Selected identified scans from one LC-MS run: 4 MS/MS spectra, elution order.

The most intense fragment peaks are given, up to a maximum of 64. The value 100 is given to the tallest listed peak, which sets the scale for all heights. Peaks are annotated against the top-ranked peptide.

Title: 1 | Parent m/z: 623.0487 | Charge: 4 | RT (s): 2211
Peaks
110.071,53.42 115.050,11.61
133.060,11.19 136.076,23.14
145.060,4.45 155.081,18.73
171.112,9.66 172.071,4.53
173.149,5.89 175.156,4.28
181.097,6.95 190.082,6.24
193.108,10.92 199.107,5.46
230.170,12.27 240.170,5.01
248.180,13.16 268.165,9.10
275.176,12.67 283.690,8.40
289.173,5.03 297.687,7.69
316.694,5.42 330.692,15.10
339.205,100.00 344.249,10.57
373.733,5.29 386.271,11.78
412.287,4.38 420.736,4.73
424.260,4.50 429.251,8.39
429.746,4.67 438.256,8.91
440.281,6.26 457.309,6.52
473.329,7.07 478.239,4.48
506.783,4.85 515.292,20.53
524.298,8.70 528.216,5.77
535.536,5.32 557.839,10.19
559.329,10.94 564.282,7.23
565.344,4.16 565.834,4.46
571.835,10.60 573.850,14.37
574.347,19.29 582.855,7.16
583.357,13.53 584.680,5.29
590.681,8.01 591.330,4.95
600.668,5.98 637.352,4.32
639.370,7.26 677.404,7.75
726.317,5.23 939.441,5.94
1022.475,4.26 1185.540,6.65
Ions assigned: y2 +GG at 133.060; y3 +G at 190.082; y7 at 528.216; y9 +PT at 726.317; y11 +GR at 939.441; b1 +(+229.16)-R at 386.271; b2 +A at 457.309; b3^2 +H at 297.687; b8^2 at 564.282; y2-H2O at 115.050; y3-H2O at 172.071; y12-CH4SO at 1022.475; y13-CH4SO at 1185.540; b2-NH3 at 440.281; b3-NH3^2 at 289.173; b4-H3PO4 at 677.404; b4-H3PO4^2 at 339.205; b6-H3PO4^2 at 438.256; b6-H2O^2 at 478.239; b8-H3PO4^2 at 515.292; b9-H3PO4^2 at 571.835; internal SG at 145.060; internal PG at 155.081; internal GI at 171.112; internal PT-H2O at 181.097; internal PT at 199.107; internal PGI at 268.165; imm H at 110.071; imm Y at 136.076; tag ion at 230.170
ID: (+229.16)-RAHT(+79.97)PTPGIYM(+15.99)GRPTHSGGGGG
Confidence: fairly high, 85%
Modified residues: a TMT 6/10/11-plex tag on the N-terminus, phosphorylation on T4 and oxidation on M11
Molecular formula: C99[13C]4H163N33[15N]O34PS
Precursor error: +0.9 ppm
Protein: Transformer-2 protein homolog alpha (TRA2A, Q13595)
Protein's organism: Homo sapiens
Cleavage: one end was not made by the enzyme

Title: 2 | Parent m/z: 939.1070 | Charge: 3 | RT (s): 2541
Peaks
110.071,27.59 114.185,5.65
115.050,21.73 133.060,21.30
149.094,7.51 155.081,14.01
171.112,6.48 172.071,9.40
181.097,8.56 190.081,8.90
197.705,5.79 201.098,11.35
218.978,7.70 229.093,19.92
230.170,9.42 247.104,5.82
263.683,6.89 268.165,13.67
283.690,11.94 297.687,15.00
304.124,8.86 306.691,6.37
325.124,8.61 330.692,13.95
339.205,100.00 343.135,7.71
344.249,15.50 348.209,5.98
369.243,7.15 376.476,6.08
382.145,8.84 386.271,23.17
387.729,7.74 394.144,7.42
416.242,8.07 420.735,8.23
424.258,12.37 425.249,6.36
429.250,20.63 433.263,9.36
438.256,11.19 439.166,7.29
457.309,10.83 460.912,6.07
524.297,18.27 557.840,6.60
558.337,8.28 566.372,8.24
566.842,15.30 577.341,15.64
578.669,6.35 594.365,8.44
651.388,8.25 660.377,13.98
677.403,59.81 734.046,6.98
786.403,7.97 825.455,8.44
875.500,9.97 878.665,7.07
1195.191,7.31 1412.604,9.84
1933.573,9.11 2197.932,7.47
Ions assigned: y2 +GG at 133.060; y3 +G at 190.081; y4 +G at 247.104; y5 +G at 304.124; y18 at 1412.604; b1 +(+229.16)-R at 386.271; b2 +A at 457.309; b3 +H at 594.365; b3^2 at 297.687; y2-H2O at 115.050; y3-H2O at 172.071; y4-H2O at 229.093; b3-NH3 at 577.341; b4-H3PO4 at 677.403; b4-H3PO4^2 at 339.205; b5-H3PO4^2 at 387.729; b6-H3PO4 at 875.500; b6-H3PO4^2 at 438.256; a3 at 566.372; internal PG at 155.081; internal GI at 171.112; internal PGI at 268.165; imm H at 110.071; tag ion at 230.170
ID: (+229.16)-RAHT(+79.97)PTPGIYMGRPTHSGGGGGGGGGGG
Confidence: fairly high, 90%
Modified residues: a TMT 6/10/11-plex tag on the N-terminus and phosphorylation on T4
Molecular formula: C111[13C]4H181N39[15N]O39PS
Precursor error: +0.7 ppm
Protein: Transformer-2 protein homolog alpha (TRA2A, Q13595)
Protein's organism: Homo sapiens
Cleavage: one end was not made by the enzyme

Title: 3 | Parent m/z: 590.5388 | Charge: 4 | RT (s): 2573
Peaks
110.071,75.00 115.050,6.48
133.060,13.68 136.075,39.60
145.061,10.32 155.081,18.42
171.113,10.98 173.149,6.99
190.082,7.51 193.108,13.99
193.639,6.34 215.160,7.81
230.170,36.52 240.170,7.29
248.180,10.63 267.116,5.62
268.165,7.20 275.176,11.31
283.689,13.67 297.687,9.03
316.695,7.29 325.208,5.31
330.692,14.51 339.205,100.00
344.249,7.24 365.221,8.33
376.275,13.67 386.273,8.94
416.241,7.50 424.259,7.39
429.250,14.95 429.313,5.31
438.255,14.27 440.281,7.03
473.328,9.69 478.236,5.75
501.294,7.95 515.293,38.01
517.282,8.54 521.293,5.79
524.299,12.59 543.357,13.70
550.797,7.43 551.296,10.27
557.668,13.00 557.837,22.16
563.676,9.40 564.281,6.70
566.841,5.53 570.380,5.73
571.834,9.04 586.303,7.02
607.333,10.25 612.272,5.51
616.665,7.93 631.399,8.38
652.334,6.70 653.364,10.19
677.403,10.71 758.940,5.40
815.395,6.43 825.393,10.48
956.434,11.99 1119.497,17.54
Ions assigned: y2 +GG at 133.060; y3 +G at 190.082; y7 at 612.272; y9 +GR at 825.393; y10 +M at 956.434; y11 +Y at 1119.497; b1 +(+229.16)-R at 386.273; b1^2 at 193.639; b3^2 +AH at 297.687; b8^2 at 564.281; y2-H2O at 115.050; b2-NH3 at 440.281; b4-H3PO4 at 677.403; b4-H3PO4^2 at 339.205; b6-H3PO4^2 at 438.255; b6-H2O^2 at 478.236; b8-H3PO4^2 at 515.293; b9-H3PO4^2 at 571.834; b10-H3PO4^2 at 653.364; a2 at 429.313; internal SG at 145.061; internal PG at 155.081; internal GI at 171.113; internal PGI at 268.165; imm H at 110.071; imm Y at 136.075; tag ion at 230.170
ID: (+229.16)-RAHT(+79.97)PTPGIYMGRPTHSGGG
Confidence: high, 98%
Modified residues: a TMT 6/10/11-plex tag on the N-terminus and phosphorylation on T4
Molecular formula: C95[13C]4H157N31[15N]O31PS
Precursor error: +0.2 ppm
Protein: Transformer-2 protein homolog alpha (TRA2A, Q13595)
Protein's organism: Homo sapiens
Cleavage: one end was not made by the enzyme

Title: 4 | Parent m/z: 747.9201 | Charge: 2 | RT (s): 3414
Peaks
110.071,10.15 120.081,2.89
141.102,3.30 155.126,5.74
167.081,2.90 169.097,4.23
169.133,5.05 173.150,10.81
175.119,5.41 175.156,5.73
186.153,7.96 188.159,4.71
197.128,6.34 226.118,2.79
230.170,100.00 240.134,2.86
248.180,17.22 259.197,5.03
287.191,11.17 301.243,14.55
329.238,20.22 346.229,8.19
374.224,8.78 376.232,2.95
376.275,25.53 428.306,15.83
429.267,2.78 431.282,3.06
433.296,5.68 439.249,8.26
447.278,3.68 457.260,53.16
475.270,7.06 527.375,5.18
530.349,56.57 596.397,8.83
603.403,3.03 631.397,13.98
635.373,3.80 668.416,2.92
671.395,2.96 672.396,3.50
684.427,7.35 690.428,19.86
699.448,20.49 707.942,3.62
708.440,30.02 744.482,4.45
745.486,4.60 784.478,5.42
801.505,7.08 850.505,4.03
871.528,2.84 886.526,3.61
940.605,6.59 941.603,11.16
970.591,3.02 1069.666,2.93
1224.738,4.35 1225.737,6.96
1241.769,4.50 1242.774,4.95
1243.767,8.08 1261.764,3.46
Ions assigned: y1 +K(+229.16) at 376.275; y2 +G at 433.296; y3 +P at 530.349; y4 +T at 631.397; y5 +L at 744.482; y7 +PV at 940.605; b1 +(+229.16)-G at 287.191; b2 +S at 374.224; b3-H3PO4 at 457.260; a1 at 259.197; a2 at 346.229; tag ion at 230.170
ID: (+229.16)-GST(+79.97)PVLTPGK(+229.16)
Confidence: fairly high, 90%
Also possible: (+229.16)-GSTPVLT(+79.97)PGK(+229.16) [very low, 5%]
The doubt is over which residue is modified.
Modified residues: a TMT 6/10/11-plex tag on the N-terminus, phosphorylation on T3 and a TMT 6/10/11-plex tag on K10
Molecular formula: C58[13C]8H114N13[15N]2O21P
Precursor error: -0.3 ppm
Protein: Splicing factor 3B subunit 1 (SF3B1, O75533)
Protein's organism: Homo sapiens
Cleavage: one end was not made by the enzyme

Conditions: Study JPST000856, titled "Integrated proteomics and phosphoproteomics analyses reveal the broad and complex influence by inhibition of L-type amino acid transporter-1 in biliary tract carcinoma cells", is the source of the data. This sample is of Homo sapiens origin. Conditions of this sample: strain: HuCCT1; material: biliary tract cancer cells; extract: IMAC phosphopeptide enrichment. Proteolytic enzyme: trypsin. Instrument = Q Exactive.